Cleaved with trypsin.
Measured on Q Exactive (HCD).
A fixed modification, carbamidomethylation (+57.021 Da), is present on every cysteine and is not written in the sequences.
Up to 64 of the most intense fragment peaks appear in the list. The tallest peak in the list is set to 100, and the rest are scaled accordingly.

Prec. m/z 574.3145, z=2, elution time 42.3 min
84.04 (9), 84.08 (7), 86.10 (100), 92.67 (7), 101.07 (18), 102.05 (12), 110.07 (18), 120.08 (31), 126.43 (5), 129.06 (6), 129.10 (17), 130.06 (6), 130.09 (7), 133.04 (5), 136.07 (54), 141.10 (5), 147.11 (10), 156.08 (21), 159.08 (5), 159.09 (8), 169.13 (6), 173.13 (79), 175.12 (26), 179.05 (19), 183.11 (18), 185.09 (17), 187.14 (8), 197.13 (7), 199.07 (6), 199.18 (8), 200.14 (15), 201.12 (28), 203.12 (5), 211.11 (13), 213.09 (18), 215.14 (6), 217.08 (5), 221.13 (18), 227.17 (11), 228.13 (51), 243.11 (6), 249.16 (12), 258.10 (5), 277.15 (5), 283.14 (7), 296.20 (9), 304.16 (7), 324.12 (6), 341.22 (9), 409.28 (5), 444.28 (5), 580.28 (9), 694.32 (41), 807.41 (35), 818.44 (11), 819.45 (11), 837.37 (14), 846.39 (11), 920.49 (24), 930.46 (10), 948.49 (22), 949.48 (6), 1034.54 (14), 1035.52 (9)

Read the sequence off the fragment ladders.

The precursor appears at m/z 574.3145 with charge 2+; its neutral mass is 1146.614 Da.

y fragments, read from the C-terminus, starting with one water and one proton (19.018):
y1 175.12: +156.10 = R
y? 580.28: +405.16 = residues not identified by this step
y? 694.32: +114.04 = N
y? 807.41: +113.09 = L/I
y? 920.49: +113.08 = L/I
y? 1034.54: +114.05 = N
Between the last y ion and the whole peptide (MH+): 113.08 = L/I

b ladder from the N-terminus, baseline proton = 1.007:
b2 228.13: +227.12 = tentatively A + R, or L/I + N, or Q + V, order unknown
b3 341.22: +113.09 = L/I

These singly charged ions give only part of the sequence: LNLLN[gap 405.16]R. I and L are not distinguished.

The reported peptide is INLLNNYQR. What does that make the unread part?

NYQ weighs 405.165, for the gap of 405.16.
Calculated mass 1146.615 Da; observed 1146.614 Da.

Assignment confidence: 0.99
Marked peaks: 84.04 immonium Q-NH3, 86.10 immonium L/I, 101.07 immonium Q, 136.07 immonium Y, 175.12 y1, 200.14 a2, 211.11 b2-NH3, 228.13 b2, 341.22 b3, 580.28 y4, 694.32 y5, 807.41 y6, 920.49 y7, 1034.54 y8